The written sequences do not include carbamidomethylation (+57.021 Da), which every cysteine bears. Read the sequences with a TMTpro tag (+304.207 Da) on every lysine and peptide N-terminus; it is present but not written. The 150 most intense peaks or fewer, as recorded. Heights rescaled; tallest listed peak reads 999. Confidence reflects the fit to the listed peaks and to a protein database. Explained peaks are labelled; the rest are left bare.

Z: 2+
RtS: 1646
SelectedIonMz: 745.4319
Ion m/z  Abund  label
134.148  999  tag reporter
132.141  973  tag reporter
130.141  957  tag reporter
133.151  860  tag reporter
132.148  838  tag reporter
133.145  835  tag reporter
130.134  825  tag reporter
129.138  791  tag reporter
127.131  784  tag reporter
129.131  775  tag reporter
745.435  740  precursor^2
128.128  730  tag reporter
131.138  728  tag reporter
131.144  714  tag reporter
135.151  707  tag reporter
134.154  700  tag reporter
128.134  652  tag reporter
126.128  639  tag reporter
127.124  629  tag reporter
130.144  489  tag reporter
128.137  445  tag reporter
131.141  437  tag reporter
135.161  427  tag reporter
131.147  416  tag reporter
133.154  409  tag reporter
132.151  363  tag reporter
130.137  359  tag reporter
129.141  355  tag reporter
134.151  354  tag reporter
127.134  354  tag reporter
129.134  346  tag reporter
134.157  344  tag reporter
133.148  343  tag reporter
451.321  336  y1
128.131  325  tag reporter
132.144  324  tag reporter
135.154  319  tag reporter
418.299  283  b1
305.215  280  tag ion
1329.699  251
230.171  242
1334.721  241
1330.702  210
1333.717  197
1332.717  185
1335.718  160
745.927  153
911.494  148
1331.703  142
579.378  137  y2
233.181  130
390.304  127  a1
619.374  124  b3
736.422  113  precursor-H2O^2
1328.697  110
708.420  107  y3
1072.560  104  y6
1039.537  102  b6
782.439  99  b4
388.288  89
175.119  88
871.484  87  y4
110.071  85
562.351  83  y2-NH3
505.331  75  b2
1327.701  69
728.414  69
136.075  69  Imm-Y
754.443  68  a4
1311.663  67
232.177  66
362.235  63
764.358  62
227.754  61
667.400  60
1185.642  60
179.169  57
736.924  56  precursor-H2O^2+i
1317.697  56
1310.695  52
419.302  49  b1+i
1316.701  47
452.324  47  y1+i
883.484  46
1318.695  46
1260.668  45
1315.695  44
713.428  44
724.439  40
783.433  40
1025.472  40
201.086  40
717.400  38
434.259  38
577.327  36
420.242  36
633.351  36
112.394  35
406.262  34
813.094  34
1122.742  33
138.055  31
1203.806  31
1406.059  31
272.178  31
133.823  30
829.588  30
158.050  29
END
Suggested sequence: LSNYEQK - 99%
Theoretical neutral mass: 1488.8433 Da; Intensity explained: 85%; Species: Homo sapiens; Measured neutral mass: 1488.849 Da

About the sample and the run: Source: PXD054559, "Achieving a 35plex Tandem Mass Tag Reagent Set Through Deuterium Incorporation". Taxon: Homo sapiens. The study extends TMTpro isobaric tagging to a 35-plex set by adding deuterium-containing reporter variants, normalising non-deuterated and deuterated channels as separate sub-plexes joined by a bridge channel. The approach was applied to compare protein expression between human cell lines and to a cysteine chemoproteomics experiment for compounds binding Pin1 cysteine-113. The sample: material: cells. Enzymatic digestion was performed using trypsin. Ion dissociation was performed by HCD.